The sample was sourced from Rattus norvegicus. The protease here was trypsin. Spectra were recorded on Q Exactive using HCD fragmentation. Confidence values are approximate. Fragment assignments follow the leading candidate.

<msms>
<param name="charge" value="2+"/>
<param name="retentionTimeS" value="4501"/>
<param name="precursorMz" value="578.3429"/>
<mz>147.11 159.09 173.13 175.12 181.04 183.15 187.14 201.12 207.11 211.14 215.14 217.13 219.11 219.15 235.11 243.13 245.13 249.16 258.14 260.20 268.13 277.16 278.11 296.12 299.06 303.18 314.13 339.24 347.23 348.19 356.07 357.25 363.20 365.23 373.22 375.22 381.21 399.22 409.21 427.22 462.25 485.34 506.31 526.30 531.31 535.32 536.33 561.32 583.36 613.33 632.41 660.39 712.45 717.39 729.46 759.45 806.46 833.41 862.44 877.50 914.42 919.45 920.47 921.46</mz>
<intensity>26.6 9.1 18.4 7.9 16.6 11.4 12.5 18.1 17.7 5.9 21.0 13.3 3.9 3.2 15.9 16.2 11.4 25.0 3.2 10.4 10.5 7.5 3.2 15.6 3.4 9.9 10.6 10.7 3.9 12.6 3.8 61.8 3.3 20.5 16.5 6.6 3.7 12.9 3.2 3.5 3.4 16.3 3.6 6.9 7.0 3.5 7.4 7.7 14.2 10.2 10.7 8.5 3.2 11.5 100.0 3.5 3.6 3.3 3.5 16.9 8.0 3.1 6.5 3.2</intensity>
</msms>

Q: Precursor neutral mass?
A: 1154.671 Da [(m/z − 1.00728) × 2].

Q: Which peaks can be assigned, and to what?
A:
ion	m/z
y1 +K	147.11
y2 +I	260.20
y3 +P	357.25
y4 +K	485.34
y5 +F	632.41
y6 +P	729.46
y6 2+	365.23
b3 +[Gln->pyro-Glu]-QTT	314.13
b4 +L	427.22
y3-H2O	339.24
b3-H2O	296.12
b4-H2O	409.21
a4	399.22
int(PFK)	373.22
int(PFKPI)	583.36

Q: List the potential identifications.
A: [Gln->pyro-Glu]-QTTLPFKPIK [99%]